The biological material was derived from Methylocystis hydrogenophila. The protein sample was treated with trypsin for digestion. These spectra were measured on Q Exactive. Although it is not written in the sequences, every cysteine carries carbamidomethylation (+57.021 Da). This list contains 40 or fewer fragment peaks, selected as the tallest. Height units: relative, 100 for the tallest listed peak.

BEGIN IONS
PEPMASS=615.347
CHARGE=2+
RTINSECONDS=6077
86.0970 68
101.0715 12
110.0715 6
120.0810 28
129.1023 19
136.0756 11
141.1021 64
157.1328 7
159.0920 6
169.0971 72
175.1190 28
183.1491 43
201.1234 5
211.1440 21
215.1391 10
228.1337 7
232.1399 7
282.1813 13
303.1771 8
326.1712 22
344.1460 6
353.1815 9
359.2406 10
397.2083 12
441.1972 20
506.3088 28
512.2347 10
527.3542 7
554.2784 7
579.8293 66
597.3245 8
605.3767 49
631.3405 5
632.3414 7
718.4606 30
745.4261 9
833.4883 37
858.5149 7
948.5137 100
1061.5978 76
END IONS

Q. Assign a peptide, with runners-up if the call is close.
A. APLDDIVFALR
Conf.: firm

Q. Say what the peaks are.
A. 86.0970 = imm L/I, 120.0810 = imm F, 141.1021 = a2, 169.0971 = b2, 175.1190 = y1, 183.1491 = PL-CO internal, 211.1440 = PL internal, 282.1813 = b3, 326.1712 = PLD internal, 344.1460 = LDD internal, 359.2406 = y3, 397.2083 = b4, 441.1972 = PLDD internal, 506.3088 = y4, 512.2347 = b5, 554.2784 = PLDDI internal, 579.8293 = y10++, 605.3767 = y5, 718.4606 = y6, 833.4883 = y7, 948.5137 = y8, 1061.5978 = y9

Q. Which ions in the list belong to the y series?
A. y1, y3, y4, y5, y6, y7, y8, y9 and y10.

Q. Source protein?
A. 3-methylmercaptopropionyl-CoA dehydrogenase (EHO51_09075, A0A3G8M6X6, Methylocystis rosea), residues 5 to 15 (not unique: other genes encoding it, 1).

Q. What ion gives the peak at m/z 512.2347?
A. The peak at m/z 512.2347 is the ion b5, which here means the first 5 residues (APLDD), charge 1+.